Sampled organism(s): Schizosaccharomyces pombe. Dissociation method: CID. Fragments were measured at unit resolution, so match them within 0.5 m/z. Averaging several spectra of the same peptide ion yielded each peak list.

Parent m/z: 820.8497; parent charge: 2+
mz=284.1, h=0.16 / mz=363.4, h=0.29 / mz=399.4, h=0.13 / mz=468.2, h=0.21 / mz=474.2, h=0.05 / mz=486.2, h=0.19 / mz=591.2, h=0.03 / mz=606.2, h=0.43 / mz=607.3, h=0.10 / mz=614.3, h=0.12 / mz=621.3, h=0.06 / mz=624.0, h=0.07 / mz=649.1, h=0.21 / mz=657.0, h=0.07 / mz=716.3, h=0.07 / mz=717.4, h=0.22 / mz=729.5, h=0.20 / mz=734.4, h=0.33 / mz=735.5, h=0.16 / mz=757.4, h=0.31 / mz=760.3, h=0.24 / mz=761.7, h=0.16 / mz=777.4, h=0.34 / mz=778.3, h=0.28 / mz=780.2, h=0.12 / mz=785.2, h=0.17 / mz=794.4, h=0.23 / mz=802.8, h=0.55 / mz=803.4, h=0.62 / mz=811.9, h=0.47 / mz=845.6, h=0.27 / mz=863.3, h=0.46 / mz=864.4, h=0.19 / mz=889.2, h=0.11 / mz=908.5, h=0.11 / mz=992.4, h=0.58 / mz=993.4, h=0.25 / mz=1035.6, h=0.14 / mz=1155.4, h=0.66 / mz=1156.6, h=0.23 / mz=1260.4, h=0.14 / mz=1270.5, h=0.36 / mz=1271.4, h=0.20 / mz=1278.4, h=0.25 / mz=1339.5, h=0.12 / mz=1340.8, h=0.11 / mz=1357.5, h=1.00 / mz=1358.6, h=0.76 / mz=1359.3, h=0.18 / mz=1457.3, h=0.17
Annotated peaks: 606.2 [y5], 734.4 [y6], 863.3 [y7], 992.4 [y8], 1155.4 [y9], 1270.5 [y10], 1357.5 [y11], 777.4 [y13^2+], 284.1 [b3], 486.2 [b5], 649.1 [b6], 778.3 [b7], 1278.4 [b11], 474.2 [y4-H2O], 716.3 [y6-H2O], 1339.5 [y11-H2O], 468.2 [b5-H2O], 760.3 [b7-H2O], 1260.4 [b11-H2O], 621.3 [a6], 811.9 [parent-H2O^2+], 607.3 [y5 13C], 735.5 [y6 13C], 864.4 [y7 13C], 993.4 [y8 13C], 1156.6 [y9 13C], 1271.4 [y10 13C], 1358.6 [y11 13C]
Shortlist:
  SPVSDYEEQNESEK | 0.99
Chemical formula: C67H101N17O31; Monoisotopic mass: 1639.6849 Da; Share of listed intensity explained: 66%; Bonds covered: 9 of 13; Order not shown by the fragments: P2-V3, N10-E11, S12-K14